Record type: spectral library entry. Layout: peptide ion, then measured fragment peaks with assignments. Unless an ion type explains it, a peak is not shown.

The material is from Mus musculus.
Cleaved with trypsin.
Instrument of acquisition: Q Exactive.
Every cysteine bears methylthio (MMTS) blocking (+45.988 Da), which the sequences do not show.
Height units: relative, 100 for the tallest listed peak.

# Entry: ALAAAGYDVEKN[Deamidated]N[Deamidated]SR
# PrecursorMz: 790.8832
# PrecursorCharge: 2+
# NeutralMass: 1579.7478
	262.152 = 100% y2
	256.166 = 34% b3
	185.129 = 34% b2
	1183.526 = 30% y10
	377.179 = 26% y3
	157.134 = 21% a2
	1254.561 = 19% y11
	963.439 = 16% y8
	327.202 = 16% b4
	698.820 = 13% y13++
	627.787 = 12% y11++
	848.412 = 11% y7
	1126.502 = 11% y9
	663.302 = 11% y12++
	749.344 = 10% y6
	620.304 = 9% y5
	1319.621 = 8% b13
	592.265 = 8% y10++
	1325.597 = 8% y12
	492.204 = 7% y4
	1396.633 = 7% y13
	299.209 = 7% a4
	214.119 = 6% int AAA
	175.119 = 5% y1
	398.240 = 3% b5
	370.247 = 3% a5
	143.082 = 3% int AA
	271.142 = 2% int AAAG
	1204.597 = 2% b12
	563.758 = 2% y9++
	427.269 = 2% a6
	136.076 = 2% Imm-Y
	455.260 = 2% b6
	359.168 = 2% y3-H2O
	158.092 = 1% y1-NH3
	115.087 = 1% int AA-CO
Probability: 99%

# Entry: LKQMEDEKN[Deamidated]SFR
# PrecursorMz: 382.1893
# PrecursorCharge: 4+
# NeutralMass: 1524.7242
	409.220 = 100% y3
	524.247 = 98% y4
	175.119 = 62% y1
	370.250 = 25% b3
	322.187 = 16% y2
	158.092 = 14% y1-NH3
	120.081 = 13% Imm-F
	652.339 = 13% y5
	242.187 = 12% b2
	326.675 = 12% y5++
	507.220 = 11% y4-NH3
	112.087 = 11% Imm-R-NH3
	448.707 = 10% y7++
	157.109 = 9% y1-H2O
	504.226 = 9% y8-H2O++
	578.749 = 9% y9++
	391.199 = 7% y6++
	634.265 = 7% y10-NH3++
	217.082 = 7% int ED-CO
	373.184 = 7% b6++
	506.236 = 7% y4-H2O
	227.065 = 6% int ED-H2O
	245.077 = 4% int ED
Probability: 99%